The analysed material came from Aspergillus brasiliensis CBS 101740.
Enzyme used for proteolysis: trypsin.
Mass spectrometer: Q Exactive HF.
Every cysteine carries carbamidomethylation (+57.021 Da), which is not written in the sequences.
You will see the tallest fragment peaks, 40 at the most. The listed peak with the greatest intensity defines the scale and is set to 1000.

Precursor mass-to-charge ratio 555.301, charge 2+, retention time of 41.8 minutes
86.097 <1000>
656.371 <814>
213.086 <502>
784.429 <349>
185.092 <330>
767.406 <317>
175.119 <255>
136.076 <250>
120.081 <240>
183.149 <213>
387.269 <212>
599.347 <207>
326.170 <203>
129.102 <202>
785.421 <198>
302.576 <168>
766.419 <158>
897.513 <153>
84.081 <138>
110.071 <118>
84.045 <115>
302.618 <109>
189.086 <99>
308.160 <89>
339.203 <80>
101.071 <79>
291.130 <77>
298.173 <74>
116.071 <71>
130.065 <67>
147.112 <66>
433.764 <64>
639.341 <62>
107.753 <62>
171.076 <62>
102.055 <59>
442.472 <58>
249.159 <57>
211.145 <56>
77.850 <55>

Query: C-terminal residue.
Arginine, symbol R.

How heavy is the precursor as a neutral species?
1108.587 Da, from (m/z − 1.00728) × 2.

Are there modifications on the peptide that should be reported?
Negative.

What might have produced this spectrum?
DPIQGPDVIR
P(correct): 99%

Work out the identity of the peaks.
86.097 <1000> imm L/I
656.371 <814> y6
213.086 <502> b2
784.429 <349> y7
185.092 <330> a2
767.406 <317> y7-17
175.119 <255> y1
136.076 <250> none
120.081 <240> none
183.149 <213> internal PI-28
387.269 <212> y3
599.347 <207> y5
326.170 <203> b3
129.102 <202> none
785.421 <198> none
302.576 <168> none
766.419 <158> y7-18
897.513 <153> y8
84.081 <138> none
110.071 <118> none
84.045 <115> imm Q-17
302.618 <109> none
189.086 <99> none
308.160 <89> b3-18
339.203 <80> internal PIQ
101.071 <79> imm Q
291.130 <77> none
298.173 <74> a3
116.071 <71> none
130.065 <67> none
147.112 <66> none
433.764 <64> none
639.341 <62> y6-17
107.753 <62> none
171.076 <62> none
102.055 <59> none
442.472 <58> none
249.159 <57> none
211.145 <56> internal PI
77.850 <55> none

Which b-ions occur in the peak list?
b2 and b3.

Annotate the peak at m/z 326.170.
The ion b3 accounts for m/z 326.170: the first 3 residues (DPI), charge 1+.

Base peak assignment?
The identity of the m/z 86.097 peak is imm L/I: the immonium ion of leucine or isoleucine.